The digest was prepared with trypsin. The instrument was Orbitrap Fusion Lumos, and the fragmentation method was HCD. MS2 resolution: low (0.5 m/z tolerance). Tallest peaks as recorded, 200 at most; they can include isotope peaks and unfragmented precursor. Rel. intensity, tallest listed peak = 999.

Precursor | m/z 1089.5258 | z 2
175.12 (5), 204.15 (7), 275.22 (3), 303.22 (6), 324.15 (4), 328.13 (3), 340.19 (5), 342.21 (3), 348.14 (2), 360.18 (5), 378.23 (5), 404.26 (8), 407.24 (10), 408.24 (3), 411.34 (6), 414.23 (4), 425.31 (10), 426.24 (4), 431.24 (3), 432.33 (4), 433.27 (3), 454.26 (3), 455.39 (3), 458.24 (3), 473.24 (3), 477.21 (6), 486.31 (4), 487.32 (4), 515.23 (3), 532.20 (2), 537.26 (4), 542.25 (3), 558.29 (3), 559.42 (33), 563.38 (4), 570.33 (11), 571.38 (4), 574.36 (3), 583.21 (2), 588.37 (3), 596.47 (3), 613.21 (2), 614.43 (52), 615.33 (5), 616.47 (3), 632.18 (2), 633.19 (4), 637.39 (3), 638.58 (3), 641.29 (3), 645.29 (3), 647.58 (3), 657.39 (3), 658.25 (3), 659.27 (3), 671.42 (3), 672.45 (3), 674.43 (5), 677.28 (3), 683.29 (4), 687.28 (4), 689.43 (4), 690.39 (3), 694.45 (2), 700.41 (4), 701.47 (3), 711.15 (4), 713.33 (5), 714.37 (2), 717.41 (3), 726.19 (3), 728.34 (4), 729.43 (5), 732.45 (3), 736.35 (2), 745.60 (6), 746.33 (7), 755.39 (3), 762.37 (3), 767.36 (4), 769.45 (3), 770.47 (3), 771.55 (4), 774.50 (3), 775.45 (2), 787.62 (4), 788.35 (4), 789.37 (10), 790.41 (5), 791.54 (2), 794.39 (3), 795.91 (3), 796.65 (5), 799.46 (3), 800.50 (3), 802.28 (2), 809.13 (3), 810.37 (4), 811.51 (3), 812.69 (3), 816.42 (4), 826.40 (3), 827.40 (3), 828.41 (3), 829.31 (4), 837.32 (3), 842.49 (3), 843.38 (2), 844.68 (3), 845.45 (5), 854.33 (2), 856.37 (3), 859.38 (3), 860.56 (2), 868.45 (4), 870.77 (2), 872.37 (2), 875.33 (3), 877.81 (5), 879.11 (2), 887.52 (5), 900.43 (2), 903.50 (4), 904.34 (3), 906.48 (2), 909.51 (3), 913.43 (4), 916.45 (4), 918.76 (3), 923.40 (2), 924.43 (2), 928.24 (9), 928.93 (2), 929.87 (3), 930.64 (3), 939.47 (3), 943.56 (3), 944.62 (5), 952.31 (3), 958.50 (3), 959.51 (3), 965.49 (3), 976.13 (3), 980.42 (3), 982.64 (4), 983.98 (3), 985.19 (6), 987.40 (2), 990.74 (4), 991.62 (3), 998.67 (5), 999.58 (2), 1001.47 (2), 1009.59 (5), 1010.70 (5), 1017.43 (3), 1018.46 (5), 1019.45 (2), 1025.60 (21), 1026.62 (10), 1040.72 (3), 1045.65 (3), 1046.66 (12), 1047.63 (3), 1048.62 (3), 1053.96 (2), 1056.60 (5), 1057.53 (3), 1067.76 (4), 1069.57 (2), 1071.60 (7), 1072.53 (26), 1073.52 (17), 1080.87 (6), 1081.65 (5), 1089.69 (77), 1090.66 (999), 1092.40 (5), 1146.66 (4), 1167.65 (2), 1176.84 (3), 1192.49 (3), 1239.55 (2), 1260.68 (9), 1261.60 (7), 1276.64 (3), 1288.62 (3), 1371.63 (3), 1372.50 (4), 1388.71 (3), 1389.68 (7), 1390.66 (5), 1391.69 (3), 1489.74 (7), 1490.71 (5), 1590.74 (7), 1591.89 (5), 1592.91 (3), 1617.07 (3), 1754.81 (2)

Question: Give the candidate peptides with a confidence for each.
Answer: (-17.03)-QVITYTTQNKDNPEMEVGK - confident

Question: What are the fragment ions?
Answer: 204.15 -> y2; 303.22 -> y3; 432.33 -> y4; 563.38 -> y5; 789.37 -> y7; 903.50 -> y8; 1018.46 -> y9; 1260.68 -> y11; 1388.71 -> y12; 1489.74 -> y13; 745.60 -> y13++; 1590.74 -> y14; 928.24 -> y16++; 324.15 -> b3; 425.31 -> b4; 588.37 -> b5; 689.43 -> b6; 790.41 -> b7; 1389.68 -> b12; 414.23 -> y4-H2O; 1001.47 -> y9-NH3; 407.24 -> b4-H2O; 570.33 -> b5-H2O; 671.42 -> b6-H2O; 900.43 -> b8-H2O; 762.37 -> a7; 571.38 -> b5-H2O isotope; 791.54 -> b7 isotope; 904.34 -> y8 isotope; 1019.45 -> y9 isotope; 1261.60 -> y11 isotope; 1390.66 -> b12 isotope; 1490.71 -> y13 isotope; 1591.89 -> y14 isotope

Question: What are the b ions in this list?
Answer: b3, b4, b5, b6, b7 and b12.

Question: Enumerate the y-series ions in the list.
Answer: y2, y3, y4, y5, y7, y8, y9, y11, y12, y13, y14 and y16.

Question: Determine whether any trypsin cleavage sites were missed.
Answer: 1 left uncut: after K10.

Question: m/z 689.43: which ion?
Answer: m/z 689.43 is assigned as b6, that is, the first 6 residues (QVITYT), charge 1+.